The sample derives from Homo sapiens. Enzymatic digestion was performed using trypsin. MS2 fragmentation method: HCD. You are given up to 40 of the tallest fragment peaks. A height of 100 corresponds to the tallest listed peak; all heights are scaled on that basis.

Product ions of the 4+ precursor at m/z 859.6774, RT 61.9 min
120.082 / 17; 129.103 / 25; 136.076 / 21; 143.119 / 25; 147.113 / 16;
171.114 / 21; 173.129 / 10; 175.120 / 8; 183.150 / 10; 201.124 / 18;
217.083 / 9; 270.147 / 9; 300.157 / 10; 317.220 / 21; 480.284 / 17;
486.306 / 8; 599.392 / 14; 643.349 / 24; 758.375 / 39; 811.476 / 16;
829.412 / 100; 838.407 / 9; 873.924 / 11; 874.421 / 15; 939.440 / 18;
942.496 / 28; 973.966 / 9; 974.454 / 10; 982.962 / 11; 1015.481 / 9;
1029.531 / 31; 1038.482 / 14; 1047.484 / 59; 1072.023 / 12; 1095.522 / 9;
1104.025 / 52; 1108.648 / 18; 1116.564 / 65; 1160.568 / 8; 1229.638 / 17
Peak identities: {"147.113": "y(1)", "317.220": "y(3)", "480.284": "y(4)", "643.349": "y(5)", "758.375": "y(6)", "829.412": "y(7)", "942.496": "y(8)", "1029.531": "y(9)", "1116.564": "y(10)", "1229.638": "y(11)", "171.114": "b(2)", "300.157": "b(3)", "838.407": "b(14)²⁺", "873.924": "b(15)²⁺", "939.440": "b(16)²⁺", "982.962": "b(17)²⁺", "1047.484": "b(18)²⁺", "1104.025": "b(19)²⁺", "1160.568": "b(20)²⁺", "129.103": "y(1)-H2O", "974.454": "b(17)-NH3²⁺", "1038.482": "b(18)-H2O²⁺", "143.119": "a(2)", "173.129": "internal-IS-CO", "201.124": "internal-IS", "217.083": "internal-SE", "120.082": "imm F", "136.076": "imm Y", "874.421": "b(15)²⁺ 13C"}
Proposed peptide: AVEFM(+15.99)NMKKSHEVQAMSELISSIADYYGIK (prob. 0.55); alternatively AVEFMNM(+15.99)KKSHEVQAMSELISSIADYYGIK (prob. 0.45)
Protein match: Probable methyltransferase-like protein 25 (METTL25, Q8N6Q8)